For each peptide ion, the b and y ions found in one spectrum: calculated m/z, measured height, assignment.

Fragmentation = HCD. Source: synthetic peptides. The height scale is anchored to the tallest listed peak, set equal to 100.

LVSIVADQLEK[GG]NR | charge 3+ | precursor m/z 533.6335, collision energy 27
175.119 7 "y1";
213.160 67 "b2";
289.162 17 "y2";
300.192 44 "b3";
387.217 3 "y5++";
413.276 4 "b4";
451.246 5 "y6++";
508.760 13 "y7++";
512.344 2 "b5";
531.300 30 "y3";
544.278 32 "y8++";
593.812 78 "y9++";
650.354 12 "y10++";
660.342 55 "y4";
693.870 100 "y11++";
698.408 1 "b7";
743.405 13 "y12++";
773.426 31 "y5";
826.467 2 "b8";
901.485 17 "y6";
1016.512 28 "y7";
1087.549 41 "y8";
1186.617 15 "y9"

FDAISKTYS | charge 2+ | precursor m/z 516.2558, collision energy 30
106.050 19 "y1";
263.103 100 "b2";
269.113 6 "y2";
334.140 57 "b3";
349.690 2 "y6++";
370.161 3 "y3";
447.224 4 "b4";
498.256 13 "y4";
534.256 2 "b5";
585.288 64 "y5";
662.351 2 "b6";
698.372 26 "y6";
763.398 8 "b7";
769.409 43 "y7";
884.436 20 "y8";
926.462 5 "b8"

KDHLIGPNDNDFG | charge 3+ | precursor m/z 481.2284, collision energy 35
223.108 64 "y2";
244.129 15 "b2";
247.640 3 "b4++";
304.182 8 "b5++";
332.692 42 "b6++";
381.188 30 "b3";
438.240 43 "b8++";
494.272 69 "b4";
495.754 57 "b9++";
552.775 19 "b10++";
607.356 100 "b5";
610.289 56 "b11++";
664.378 25 "b6";
761.430 2 "b7";
875.473 6 "b8";
990.500 5 "b9";
1219.570 1 "b11"

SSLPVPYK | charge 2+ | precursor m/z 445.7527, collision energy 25
147.113 3 "y1";
175.071 14 "b2";
288.155 3 "b3";
302.179 20 "y5++";
310.176 2 "y2";
358.721 18 "y6++";
407.229 63 "y3";
506.297 5 "y4";
603.350 100 "y5";
716.434 14 "y6";
803.466 2 "y7"

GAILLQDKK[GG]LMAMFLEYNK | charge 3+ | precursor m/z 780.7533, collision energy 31
129.066 3 "b2";
147.113 8 "y1";
242.150 100 "b3";
261.156 23 "y2";
355.234 56 "b4";
424.219 29 "y3";
468.318 15 "b5";
541.322 4 "b9++";
553.262 23 "y4";
597.864 5 "b10++";
663.384 3 "b11++";
666.346 26 "y5";
698.903 3 "b12++";
711.404 3 "b7";
751.381 4 "y11++";
764.423 3 "b13++";
813.414 44 "y6";
815.428 14 "y12++";
839.499 3 "b8";
872.942 15 "y13++";
936.971 24 "y14++";
944.455 44 "y7";
993.513 58 "y15++";
1015.492 54 "y8";
1050.055 41 "y16++";
1081.636 5 "b9";
1106.597 6 "y17++";
1146.532 35 "y9";
1194.720 5 "b10";
1259.616 13 "y10";
1501.754 4 "y11"

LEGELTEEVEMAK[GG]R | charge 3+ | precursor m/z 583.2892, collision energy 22
175.119 4 "y1";
209.132 2 "y2++";
243.134 36 "b2";
300.155 3 "b3";
310.171 5 "y4++";
374.692 7 "y5++";
417.257 8 "y2";
424.226 5 "y6++";
429.198 5 "b4";
488.294 13 "y3";
542.282 5 "b5";
553.269 3 "y8++";
603.793 5 "y9++";
619.334 23 "y4";
660.335 10 "y10++";
724.856 4 "y11++";
748.377 27 "y5";
753.367 100 "y12++";
772.372 7 "b7";
817.888 21 "y13++";
847.445 9 "y6";
901.415 13 "b8";
976.488 3 "y7";
1000.483 6 "b9";
1129.526 7 "b10"

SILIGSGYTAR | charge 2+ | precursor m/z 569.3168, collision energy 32
175.119 11 "y1";
201.123 42 "b2";
246.156 1 "y2";
314.207 27 "b3";
347.204 1 "y3";
510.267 2 "y4";
567.289 9 "y5";
654.321 13 "y6";
711.342 100 "y7";
824.426 44 "y8";
937.510 33 "y9"